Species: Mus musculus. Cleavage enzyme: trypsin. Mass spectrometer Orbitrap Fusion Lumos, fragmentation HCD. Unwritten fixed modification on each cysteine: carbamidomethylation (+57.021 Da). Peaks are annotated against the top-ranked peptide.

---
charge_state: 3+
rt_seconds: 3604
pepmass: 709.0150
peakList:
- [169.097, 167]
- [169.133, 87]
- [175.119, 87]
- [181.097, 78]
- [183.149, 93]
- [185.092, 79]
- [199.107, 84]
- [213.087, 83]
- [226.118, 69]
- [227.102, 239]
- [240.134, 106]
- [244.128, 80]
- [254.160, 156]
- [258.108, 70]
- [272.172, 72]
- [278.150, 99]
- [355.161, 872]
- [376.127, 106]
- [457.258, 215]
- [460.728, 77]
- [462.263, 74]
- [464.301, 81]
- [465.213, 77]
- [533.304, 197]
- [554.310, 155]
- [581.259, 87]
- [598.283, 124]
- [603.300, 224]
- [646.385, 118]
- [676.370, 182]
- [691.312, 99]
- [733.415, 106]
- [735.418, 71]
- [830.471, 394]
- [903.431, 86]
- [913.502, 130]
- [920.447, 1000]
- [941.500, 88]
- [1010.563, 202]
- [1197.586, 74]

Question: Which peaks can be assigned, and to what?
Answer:
* 920.447 = b8
* 830.471 = y8
* 603.300 = y11++
* 457.258 = y9-H3PO4++
* 1010.563 = y10-H3PO4
* 533.304 = y5
* 676.370 = b6
* 254.160 = b2
* 554.310 = y11-H3PO4++
* 913.502 = y9-H3PO4
* 646.385 = y6
* 376.127 = internal PPT(ph)
* 733.415 = y7
* 175.119 = y1
* 903.431 = b8-NH3
* 213.087 = internal PD
* 464.301 = b4
* 185.092 = internal PS
* 460.728 = b8++
* 462.263 = y4
* 1197.586 = b11-H3PO4
* 272.172 = b5-H2O++

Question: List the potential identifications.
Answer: {"PRPLPDEDPPT(ph)PSIASLSR": "99%"}

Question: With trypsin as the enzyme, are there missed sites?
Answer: Missed sites: 0.

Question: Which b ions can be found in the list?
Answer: b2, b4, b6 and b8.